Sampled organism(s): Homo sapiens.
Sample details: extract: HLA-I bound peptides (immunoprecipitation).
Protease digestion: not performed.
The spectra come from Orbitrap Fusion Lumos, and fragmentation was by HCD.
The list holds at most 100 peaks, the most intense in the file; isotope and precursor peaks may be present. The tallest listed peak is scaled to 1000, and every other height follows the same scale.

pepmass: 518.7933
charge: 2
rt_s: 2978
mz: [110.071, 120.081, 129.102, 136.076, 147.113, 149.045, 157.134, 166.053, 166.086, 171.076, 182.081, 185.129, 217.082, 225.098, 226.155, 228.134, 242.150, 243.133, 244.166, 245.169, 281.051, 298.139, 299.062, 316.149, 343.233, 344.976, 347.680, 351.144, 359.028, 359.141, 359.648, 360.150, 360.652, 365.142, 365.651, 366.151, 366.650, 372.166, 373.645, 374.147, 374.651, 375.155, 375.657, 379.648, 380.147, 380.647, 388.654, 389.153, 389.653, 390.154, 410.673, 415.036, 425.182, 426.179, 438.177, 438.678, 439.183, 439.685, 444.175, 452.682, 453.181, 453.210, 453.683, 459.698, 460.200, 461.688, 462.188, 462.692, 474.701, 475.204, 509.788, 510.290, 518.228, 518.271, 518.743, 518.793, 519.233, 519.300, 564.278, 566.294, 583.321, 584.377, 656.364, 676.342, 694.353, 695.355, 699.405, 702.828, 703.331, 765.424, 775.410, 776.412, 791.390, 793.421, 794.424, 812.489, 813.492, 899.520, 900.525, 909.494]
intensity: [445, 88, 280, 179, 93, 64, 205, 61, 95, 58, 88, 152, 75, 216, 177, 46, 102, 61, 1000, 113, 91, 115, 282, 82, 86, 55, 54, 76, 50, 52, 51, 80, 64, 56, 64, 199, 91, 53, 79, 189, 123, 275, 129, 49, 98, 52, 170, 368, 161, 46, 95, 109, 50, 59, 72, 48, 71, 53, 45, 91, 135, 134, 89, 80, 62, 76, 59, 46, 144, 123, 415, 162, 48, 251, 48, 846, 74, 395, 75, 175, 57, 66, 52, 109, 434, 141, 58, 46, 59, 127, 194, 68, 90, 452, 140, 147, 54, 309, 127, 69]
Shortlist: {"HSLDIQVPK": "99%"}
PTMs: none; Molecular formula: C46H77N13O14; Backbone bonds with an ion: 8 of 8; Organism: Homo sapiens; Neutral mass: 1035.572 Da
Assignments: 110.071 = immonium H; 129.102 = y_1-H2O; 147.113 = y_1; 225.098 = b_2; 226.155 = y_2-H2O; 244.166 = y_2; 245.169 = y_2 iso1; 298.139 = int(SLD-H2O); 316.149 = int(SLD); 343.233 = y_3; 347.680 = b_6++; 453.210 = b_4; 509.788 = parent-H2O++; 510.290 = parent-H2O++ iso1; 518.793 = parent++; 566.294 = b_5; 584.377 = y_5; 676.342 = b_6-H2O; 694.353 = b_6; 695.355 = b_6 iso1; 699.405 = y_6; 765.424 = a_7; 775.410 = b_7-H2O; 776.412 = b_7-H2O iso1; 793.421 = b_7; 794.424 = b_7 iso1; 812.489 = y_7; 813.492 = y_7 iso1; 899.520 = y_8; 900.525 = y_8 iso1